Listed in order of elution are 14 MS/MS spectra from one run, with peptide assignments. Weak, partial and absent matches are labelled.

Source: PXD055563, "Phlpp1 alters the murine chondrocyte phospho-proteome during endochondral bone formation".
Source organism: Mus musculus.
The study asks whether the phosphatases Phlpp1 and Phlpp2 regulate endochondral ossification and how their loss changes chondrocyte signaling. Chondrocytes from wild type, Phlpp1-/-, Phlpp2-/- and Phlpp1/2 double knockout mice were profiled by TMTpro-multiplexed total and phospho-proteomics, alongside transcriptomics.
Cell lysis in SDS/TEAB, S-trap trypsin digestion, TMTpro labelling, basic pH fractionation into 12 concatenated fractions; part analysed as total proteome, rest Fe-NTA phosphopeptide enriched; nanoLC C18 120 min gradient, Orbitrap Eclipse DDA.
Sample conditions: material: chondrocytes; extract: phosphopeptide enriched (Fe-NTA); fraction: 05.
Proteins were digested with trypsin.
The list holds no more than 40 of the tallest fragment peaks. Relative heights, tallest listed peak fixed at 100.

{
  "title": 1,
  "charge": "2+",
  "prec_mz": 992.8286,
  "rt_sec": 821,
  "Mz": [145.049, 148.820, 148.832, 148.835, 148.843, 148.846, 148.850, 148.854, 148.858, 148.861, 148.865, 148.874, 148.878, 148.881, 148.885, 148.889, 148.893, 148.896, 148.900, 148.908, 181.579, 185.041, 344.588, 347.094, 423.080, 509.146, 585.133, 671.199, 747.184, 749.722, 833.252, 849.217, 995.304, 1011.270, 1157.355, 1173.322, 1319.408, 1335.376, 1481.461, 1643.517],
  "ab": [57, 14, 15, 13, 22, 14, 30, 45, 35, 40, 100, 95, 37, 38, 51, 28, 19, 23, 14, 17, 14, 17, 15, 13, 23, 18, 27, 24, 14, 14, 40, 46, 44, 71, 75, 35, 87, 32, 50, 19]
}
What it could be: unidentified

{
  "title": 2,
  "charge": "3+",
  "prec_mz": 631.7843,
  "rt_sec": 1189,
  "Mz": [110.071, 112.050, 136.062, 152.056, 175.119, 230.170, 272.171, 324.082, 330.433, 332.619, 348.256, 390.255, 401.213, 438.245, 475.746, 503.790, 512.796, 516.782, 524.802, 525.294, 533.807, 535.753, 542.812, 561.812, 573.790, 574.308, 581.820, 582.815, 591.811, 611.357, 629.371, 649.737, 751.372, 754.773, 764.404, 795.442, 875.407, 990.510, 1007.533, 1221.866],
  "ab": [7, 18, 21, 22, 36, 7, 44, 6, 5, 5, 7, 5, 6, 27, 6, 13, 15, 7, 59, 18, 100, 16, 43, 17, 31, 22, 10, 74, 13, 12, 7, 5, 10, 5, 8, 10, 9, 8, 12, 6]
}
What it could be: no reliable match

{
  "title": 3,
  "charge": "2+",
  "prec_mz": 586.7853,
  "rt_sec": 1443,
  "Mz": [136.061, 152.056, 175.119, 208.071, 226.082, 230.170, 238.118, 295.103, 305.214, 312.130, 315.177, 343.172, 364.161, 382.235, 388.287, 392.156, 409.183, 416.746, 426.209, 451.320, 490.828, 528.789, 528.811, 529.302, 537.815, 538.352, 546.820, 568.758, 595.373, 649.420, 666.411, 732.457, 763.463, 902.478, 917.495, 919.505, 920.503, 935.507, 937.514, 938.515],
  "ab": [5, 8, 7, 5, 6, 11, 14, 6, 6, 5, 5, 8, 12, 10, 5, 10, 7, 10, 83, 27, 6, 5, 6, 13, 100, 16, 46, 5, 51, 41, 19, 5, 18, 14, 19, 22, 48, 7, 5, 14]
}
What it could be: no peptide assigned

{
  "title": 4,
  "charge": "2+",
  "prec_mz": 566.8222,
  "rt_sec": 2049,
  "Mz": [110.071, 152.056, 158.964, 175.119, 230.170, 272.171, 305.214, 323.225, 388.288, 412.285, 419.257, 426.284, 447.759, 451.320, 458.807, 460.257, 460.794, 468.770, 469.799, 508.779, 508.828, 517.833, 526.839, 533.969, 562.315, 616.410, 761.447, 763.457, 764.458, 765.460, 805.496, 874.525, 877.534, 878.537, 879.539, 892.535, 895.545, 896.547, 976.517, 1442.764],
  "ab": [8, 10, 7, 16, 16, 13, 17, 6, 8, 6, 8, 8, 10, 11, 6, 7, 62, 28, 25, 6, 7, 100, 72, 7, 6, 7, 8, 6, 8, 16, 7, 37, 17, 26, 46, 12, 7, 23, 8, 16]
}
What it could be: unknown

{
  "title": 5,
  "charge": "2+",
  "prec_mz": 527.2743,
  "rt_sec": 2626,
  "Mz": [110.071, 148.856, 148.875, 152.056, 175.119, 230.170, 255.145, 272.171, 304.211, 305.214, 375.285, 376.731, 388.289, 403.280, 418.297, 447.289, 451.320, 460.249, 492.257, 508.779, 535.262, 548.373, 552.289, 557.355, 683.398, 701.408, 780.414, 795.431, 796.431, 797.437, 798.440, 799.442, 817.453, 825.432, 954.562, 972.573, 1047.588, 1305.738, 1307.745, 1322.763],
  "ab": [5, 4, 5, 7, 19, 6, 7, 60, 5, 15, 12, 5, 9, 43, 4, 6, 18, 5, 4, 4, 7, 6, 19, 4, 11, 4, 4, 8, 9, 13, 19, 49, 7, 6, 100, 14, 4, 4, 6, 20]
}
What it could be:
1. [TMTpro]-AAPS[Phospho]APR 35%
Matched peaks:
175.119: y1
255.145: y2-17
272.171: y2
305.214: tag ion
447.289: b2

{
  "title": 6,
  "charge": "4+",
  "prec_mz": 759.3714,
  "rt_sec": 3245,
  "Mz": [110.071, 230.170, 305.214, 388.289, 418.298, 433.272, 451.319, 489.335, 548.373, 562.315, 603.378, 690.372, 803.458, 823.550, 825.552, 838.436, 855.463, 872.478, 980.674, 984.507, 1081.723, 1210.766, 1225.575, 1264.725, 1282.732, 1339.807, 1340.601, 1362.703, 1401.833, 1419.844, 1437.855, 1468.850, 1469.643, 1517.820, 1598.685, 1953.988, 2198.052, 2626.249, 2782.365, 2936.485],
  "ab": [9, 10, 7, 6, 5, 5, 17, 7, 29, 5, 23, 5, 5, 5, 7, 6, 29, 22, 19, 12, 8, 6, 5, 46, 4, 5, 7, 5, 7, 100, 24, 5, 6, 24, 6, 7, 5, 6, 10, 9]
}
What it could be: not identified

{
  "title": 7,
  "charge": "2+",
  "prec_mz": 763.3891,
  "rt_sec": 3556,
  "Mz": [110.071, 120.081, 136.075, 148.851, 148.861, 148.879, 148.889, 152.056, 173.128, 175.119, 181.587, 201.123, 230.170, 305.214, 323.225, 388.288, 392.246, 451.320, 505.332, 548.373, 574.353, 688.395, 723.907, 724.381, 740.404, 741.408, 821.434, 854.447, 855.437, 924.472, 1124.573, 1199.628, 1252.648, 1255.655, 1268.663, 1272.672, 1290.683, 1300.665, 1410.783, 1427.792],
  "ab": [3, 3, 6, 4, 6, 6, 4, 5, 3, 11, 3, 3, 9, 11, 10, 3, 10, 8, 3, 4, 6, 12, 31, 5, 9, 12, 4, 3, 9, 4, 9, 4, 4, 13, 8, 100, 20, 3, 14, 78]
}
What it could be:
1. [TMTpro]-SIS[Phospho]NPPGSNLR 85%
Matched peaks:
175.119: y1
305.214: tag ion
392.246: b1
505.332: b2
574.353: b3-98
688.395: b4-98
740.404: y7
854.447: y8

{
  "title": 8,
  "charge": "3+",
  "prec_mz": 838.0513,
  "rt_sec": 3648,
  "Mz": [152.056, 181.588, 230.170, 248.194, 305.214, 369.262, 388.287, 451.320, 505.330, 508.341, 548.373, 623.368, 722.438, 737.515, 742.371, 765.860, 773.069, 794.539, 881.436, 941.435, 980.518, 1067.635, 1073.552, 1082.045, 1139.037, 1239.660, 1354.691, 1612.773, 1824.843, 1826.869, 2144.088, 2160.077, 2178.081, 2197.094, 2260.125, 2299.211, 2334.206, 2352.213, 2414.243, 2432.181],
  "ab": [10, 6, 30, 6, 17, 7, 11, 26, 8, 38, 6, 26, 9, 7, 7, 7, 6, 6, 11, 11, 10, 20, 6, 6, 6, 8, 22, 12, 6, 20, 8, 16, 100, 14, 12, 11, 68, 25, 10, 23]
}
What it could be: unknown

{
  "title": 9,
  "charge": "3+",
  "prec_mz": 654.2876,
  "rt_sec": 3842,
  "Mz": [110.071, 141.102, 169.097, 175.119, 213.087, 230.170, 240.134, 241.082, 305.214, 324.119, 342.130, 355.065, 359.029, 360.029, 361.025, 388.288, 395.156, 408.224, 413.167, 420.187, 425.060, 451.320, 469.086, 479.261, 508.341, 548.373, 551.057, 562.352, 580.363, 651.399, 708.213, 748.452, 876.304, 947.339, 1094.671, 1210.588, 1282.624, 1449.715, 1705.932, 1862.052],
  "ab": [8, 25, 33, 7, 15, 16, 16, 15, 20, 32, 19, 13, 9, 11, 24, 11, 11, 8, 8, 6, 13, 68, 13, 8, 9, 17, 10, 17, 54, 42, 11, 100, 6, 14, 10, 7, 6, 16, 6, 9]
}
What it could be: no confident match

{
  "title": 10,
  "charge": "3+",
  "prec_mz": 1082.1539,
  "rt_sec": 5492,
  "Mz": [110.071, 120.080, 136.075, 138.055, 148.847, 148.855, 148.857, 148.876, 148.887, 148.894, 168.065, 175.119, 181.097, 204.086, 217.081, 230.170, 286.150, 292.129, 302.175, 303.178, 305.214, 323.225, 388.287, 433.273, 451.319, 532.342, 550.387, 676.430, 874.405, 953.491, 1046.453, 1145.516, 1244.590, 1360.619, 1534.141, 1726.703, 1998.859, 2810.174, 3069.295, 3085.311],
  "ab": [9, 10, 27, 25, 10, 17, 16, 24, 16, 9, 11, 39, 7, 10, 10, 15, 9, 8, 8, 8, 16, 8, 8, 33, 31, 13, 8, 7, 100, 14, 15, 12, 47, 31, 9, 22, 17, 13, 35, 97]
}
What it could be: no confident match

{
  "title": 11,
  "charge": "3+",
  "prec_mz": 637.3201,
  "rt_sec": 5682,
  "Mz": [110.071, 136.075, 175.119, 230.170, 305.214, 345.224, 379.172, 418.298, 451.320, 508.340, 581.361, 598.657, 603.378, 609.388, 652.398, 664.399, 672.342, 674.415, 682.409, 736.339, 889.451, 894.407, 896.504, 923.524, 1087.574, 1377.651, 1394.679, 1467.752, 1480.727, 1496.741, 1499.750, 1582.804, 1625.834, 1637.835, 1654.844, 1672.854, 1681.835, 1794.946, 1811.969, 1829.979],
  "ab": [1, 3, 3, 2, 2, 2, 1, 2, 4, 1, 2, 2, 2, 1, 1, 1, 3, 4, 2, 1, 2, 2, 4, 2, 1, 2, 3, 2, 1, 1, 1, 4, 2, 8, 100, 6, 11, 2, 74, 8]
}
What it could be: unassigned

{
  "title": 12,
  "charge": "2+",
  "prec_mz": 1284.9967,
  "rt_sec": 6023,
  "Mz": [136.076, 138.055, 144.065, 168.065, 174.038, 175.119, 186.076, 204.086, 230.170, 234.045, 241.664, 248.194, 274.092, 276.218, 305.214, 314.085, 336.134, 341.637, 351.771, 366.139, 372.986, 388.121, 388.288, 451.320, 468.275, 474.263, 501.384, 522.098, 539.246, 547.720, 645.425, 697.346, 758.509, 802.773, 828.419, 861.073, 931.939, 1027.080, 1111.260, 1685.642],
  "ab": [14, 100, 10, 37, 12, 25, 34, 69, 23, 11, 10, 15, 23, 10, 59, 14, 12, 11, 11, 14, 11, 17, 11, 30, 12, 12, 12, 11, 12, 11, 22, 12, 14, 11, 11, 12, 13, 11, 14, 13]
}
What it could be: no confident match

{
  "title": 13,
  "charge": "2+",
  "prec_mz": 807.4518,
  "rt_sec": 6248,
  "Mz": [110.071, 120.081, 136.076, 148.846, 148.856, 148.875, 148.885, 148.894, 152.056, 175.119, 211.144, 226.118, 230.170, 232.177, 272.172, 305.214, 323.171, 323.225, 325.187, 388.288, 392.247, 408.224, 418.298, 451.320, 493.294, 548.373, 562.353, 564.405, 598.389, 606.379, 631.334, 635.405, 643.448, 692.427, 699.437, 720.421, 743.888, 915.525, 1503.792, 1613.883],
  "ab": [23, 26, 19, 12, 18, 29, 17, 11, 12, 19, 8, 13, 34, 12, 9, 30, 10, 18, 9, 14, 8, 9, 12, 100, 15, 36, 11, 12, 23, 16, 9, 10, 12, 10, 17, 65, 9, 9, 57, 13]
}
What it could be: unassigned

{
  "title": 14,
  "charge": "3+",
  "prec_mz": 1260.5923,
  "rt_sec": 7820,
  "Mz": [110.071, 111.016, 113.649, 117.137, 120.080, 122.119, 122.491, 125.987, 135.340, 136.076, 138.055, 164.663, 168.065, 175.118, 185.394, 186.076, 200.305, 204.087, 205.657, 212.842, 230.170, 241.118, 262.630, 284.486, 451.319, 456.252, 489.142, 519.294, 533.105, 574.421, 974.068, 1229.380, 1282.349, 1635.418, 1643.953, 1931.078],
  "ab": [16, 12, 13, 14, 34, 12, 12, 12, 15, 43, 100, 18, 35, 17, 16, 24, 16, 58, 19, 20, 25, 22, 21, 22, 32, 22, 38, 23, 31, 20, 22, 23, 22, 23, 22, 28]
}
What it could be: unknown